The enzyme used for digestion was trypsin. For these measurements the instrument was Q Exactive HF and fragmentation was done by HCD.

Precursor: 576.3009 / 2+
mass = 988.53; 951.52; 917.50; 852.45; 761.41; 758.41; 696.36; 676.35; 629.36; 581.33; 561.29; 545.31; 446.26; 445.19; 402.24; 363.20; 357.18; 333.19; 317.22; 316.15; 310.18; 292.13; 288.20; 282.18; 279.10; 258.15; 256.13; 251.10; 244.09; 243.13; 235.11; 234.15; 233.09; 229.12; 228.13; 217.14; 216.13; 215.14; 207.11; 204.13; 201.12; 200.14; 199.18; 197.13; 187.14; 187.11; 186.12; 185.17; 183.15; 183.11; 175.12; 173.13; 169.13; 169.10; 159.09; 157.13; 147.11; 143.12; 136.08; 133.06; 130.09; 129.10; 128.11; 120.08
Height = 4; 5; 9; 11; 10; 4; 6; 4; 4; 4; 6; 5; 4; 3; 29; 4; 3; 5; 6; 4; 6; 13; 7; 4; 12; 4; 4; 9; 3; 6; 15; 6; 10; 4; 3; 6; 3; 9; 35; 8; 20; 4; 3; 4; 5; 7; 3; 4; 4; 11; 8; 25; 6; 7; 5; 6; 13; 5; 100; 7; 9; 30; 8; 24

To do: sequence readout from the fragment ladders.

The precursor has m/z 576.3009 and charge 2+, which gives a neutral mass of 1150.587 Da.

From the C-terminus, the y series, with water plus one proton (19.018) as its origin:
y1 147.11: +128.09 = K
y2 204.13: +57.02 = G
y3 317.22: +113.09 = L/I
y4 446.26: +129.04 = E
y5 561.29: +115.03 = D
y7 761.41: +200.12 = a gap consistent with L/I + S, or T + V
y? 917.50: +156.09 = a gap consistent with R, or G + V
y? 988.53: +71.03 = A
From the last y ion up to MH+: 163.06 = Y

b series (read from the N-terminus; start 1.007, a proton):
b2 235.11: +234.10 = a gap consistent with A + Y, or F + S, or H + P
b3 292.13: +57.02 = G

Between the cleavages of b 292.13 and y 761.41, by the precursor mass: 99.06 = V

These steps get as far as YAGV(200.12 Da)DELGK, leaving the gaps open. Read L as L or I.

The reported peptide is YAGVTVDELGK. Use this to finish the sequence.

The gap of 200.12 is TV, calculated 200.116.
Total: 1150.587 Da calculated, 1150.587 Da from the precursor.

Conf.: high, 99%
Matched peaks: 129.10 y1-H2O, 130.09 y1-NH3, 136.08 immonium Y, 147.11 y1, 186.12 y2-H2O, 187.11 y2-NH3, 204.13 y2, 207.11 a2, 228.13 int(AGV), 235.11 b2, 258.15 int(GVT), 292.13 b3, 316.15 int(TVD), 317.22 y3, 445.19 int(TVDE), 446.26 y4, 561.29 y5, 761.41 y7, 917.50 y9, 988.53 y10